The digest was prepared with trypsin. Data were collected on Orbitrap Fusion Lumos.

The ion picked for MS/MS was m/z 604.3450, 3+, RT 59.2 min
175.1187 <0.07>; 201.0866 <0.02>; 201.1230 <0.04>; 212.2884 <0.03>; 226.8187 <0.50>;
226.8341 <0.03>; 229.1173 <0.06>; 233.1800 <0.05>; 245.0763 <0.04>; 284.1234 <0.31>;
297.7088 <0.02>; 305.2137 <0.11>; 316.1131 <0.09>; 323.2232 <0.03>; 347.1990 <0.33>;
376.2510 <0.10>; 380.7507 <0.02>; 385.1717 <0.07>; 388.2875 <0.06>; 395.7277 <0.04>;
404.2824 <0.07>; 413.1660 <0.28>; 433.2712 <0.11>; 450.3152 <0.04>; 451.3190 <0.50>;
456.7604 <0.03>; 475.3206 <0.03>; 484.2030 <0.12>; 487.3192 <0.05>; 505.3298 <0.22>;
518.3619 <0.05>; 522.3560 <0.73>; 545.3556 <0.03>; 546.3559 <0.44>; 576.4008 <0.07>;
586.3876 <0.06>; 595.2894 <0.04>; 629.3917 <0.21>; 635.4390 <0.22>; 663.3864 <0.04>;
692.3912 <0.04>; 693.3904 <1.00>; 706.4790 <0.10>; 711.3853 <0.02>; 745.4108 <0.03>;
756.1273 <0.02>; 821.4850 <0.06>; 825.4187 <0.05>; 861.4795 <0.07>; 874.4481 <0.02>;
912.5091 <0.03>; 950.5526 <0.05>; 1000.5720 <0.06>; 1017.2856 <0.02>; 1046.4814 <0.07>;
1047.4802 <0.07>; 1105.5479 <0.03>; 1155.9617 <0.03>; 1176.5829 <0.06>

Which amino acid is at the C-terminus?
Lysine, i.e. K.

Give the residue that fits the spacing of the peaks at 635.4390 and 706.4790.
Delta = 71.0400; match: alanine (A) (residue mass 71.0371).

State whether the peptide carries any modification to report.
Yes. Modification entry: a TMTpro tag on the N-terminus, oxidation on M4 and a TMTpro tag on K12.

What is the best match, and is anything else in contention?
* [TMTpro]-AGLM[Oxidation]PADEAIAK[TMTpro] | confident, 99%

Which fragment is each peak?
b_4	693.3904
y_2	522.3560
y_1	451.3190
b_3	546.3559
internal-PAD	284.1234
internal-PADE	413.1660
y_3	635.4390
y_2-NH3	505.3298
b_4-CH4SO	629.3917
internal-PADEA	484.2030
b_2	433.2712
whole tag	305.2137
y_4	706.4790
b_1	376.2510
internal-ADE	316.1131
b_6	861.4795
b_9	1176.5829
y_6	950.5526
a_3	518.3619
internal-DE	245.0763
b_7-CH4SO	912.5091
b_8	1105.5479
internal-EA	201.0866

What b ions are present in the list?
b1, b2, b3, b4, b6, b8 and b9.

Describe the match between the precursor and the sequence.
Compared with the calculated m/z (604.3458), the error amounts to -1.3 ppm.